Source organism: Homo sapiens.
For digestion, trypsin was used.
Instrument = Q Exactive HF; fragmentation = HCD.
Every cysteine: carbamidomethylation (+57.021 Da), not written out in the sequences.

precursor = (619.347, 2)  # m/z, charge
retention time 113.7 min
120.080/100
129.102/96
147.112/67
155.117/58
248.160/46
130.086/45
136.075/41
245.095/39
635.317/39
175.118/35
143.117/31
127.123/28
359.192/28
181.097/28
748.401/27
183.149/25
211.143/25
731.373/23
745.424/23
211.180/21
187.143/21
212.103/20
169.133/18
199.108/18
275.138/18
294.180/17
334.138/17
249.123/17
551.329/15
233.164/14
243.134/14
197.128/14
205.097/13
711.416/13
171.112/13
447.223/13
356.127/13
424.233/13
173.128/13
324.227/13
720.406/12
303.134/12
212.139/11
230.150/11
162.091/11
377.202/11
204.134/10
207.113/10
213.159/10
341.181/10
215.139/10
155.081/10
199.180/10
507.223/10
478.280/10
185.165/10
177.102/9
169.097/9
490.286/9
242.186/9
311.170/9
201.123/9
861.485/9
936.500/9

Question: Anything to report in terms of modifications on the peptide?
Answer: Modified: yes (an acetaldehyde adduct on the N-terminus).

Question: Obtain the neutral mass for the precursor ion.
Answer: M = (m/z − 1.00728) × 2 = 1236.679 Da.

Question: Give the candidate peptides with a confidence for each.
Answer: (+26)-KFGFEIIETK (prob. 0.85)

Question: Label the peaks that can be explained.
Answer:
120.080	immonium F
129.102	y1-H2O+
147.112	y1+
155.117	b1+
248.160	y2+
130.086	y1-NH3+
635.317	b5+
127.123	a1+
359.192	y3-H2O+
748.401	b6+
731.373	b6-NH3+
334.138	int. GFE
447.223	int. GFEI
720.406	a6+
230.150	y2-H2O+
377.202	y3+
490.286	y4+
861.485	b7+
936.500	y8+

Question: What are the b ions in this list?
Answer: b1, b5, b6 and b7.

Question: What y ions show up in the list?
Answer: y1, y2, y3, y4 and y8.

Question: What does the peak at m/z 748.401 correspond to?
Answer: The signal at m/z 748.401 is annotated b6+: the first 6 residues (KFGFEI), charge 1+.

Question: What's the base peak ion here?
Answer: Ion immonium F is the peak at m/z 120.080: the immonium ion of phenylalanine.